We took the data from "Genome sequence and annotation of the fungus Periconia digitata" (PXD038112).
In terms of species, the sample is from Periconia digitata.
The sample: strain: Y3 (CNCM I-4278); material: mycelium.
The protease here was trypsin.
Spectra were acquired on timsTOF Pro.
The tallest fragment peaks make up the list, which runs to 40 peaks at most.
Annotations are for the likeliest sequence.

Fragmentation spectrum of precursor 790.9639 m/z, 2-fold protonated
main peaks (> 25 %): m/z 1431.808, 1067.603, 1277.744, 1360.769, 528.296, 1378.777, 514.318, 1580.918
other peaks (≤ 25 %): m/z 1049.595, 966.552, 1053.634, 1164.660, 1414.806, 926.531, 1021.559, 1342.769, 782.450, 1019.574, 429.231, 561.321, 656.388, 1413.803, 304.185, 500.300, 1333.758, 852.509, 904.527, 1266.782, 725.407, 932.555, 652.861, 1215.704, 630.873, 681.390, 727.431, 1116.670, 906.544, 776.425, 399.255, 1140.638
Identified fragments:
304.185 → y3 +TAL
514.318 → y5 +PI
1053.634 → y10
429.231 → b4
528.296 → b5 +V
656.388 → b6 +K
852.509 → b8 +PV
966.552 → b9 +N
1067.603 → b10 +T
1164.660 → b11 +P
1277.744 → b12 +I
1378.777 → b13 +T
725.407 → b14 2+ +A
399.255 → y4-H2O
1049.595 → b10-H2O
630.873 → b12-NH3 2+
1360.769 → b13-H2O
681.390 → b13-NH3 2+
1431.808 → b14-H2O
500.300 → a5
782.450 → prec-NH3 2+
1580.918 → prec
Match: ESVLVKPVNTPITAL
Confidence: 0.99
Molecular formula: C72H125N17O22
Monoisotopic mass: 1579.9185 Da
Precursor mass error: -3.3 ppm
Share of listed intensity explained: 75%
Bonds covered: 10 of 14
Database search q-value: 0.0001
Measured neutral mass: 1579.913 Da
Cleavage: one end was not made by the enzyme
Order not shown by the fragments: E1-L4, P7-V8